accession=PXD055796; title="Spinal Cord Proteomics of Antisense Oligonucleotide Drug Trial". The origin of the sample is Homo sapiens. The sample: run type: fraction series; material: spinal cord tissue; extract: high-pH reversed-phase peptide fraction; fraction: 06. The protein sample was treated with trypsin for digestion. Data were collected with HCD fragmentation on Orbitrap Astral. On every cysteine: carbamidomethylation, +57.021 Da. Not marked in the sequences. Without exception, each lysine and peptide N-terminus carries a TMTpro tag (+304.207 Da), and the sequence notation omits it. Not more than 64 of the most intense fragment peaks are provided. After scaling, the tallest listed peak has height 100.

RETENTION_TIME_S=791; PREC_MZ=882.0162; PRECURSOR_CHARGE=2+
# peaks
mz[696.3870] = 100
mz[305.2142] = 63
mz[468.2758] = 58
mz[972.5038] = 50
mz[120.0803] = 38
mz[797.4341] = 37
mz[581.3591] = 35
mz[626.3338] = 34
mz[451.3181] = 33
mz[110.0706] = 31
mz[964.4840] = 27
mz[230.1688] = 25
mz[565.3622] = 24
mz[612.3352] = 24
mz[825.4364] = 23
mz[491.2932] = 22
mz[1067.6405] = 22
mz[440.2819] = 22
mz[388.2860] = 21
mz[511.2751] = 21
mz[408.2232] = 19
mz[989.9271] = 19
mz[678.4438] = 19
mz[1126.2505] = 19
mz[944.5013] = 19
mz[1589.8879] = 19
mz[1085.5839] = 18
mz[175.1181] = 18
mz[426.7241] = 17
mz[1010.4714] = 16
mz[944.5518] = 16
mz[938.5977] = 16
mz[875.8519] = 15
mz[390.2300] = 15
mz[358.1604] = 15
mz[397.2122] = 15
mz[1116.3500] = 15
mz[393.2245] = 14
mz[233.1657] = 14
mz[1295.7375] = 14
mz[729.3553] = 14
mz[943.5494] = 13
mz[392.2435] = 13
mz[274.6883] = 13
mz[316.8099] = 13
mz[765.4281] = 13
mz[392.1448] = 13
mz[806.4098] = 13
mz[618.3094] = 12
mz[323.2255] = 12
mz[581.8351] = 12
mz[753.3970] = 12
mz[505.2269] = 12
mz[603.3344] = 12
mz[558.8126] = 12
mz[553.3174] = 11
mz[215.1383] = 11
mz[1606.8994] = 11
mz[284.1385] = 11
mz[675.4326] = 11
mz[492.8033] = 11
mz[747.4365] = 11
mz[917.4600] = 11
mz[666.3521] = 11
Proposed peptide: YLDEFLLNK, probability 99%
Error: +0.9 ppm
Matched intensity: 47%
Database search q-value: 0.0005
Protein: Unconventional myosin-IXb (MYO9B, Q13459)
Protein positions: 1513-1521
Peak identities: 120.0803: imm. F, 305.2142: cleaved tag, 358.1604: LDE internal, 392.1448: DEF internal, 440.2819: a1, 451.3181: y1, 468.2758: b1, 505.2269: LDEF internal, 565.3622: y2, 581.3591: b2, 678.4438: y3, 696.3870: b3, 797.4341: a4, 825.4364: b4, 938.5977: y5, 944.5013: a5, 972.5038: b5, 1067.6405: y6, 1085.5839: b6, 1295.7375: y8